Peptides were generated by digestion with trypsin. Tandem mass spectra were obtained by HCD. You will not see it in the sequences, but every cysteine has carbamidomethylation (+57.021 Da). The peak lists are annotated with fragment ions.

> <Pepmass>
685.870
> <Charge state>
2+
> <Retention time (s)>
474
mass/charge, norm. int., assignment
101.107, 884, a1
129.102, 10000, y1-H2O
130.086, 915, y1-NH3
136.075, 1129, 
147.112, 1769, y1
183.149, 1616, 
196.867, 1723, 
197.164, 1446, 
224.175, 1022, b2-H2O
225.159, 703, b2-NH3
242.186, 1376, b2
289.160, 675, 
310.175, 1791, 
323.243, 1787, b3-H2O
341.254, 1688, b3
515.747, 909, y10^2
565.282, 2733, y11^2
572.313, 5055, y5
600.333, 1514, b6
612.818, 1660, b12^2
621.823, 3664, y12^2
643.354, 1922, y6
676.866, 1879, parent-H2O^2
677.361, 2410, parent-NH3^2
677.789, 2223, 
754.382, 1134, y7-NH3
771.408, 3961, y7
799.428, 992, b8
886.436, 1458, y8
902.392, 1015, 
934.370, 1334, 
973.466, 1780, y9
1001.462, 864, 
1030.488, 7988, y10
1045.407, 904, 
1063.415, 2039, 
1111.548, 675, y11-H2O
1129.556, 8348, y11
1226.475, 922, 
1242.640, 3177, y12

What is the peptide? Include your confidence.
KLVGSDQAPGRDK
How sure: firm

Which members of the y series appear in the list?
y1, y5, y6, y7, y8, y9, y10, y11 and y12.